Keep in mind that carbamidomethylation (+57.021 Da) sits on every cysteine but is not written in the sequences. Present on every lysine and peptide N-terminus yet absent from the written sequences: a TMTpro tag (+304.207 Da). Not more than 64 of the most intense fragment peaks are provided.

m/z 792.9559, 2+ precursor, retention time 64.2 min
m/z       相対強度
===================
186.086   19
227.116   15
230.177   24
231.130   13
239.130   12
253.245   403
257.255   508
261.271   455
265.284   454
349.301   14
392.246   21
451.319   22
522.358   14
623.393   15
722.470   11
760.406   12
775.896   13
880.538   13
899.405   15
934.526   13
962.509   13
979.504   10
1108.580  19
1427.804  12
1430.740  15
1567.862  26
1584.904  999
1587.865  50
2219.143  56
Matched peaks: 1584.90 [precursor], 451.32 [y(1)], 392.25 [b(1)], 522.36 [y(2)], 880.54 [y(6)], 962.51 [b(7)], 722.47 [y(4)]
Leading candidate: SPSESAVTAK
Assignment confidence: strong
Precursor mass error: -2.7 ppm
Bonds covered: 6 of 9
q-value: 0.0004
Order taken from the database: P2-E4, S5-A6

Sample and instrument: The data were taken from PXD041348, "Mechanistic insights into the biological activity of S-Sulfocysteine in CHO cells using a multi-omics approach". The biological material was derived from Cricetulus griseus. Sample details: run type: fraction series; strain: CHO-K1 GS; material: cells; extract: tryptic peptides, high pH reversed-phase fraction; fraction: fraction 2. Digested with trypsin. The mass spectrometer used for acquisition was timsTOF Pro.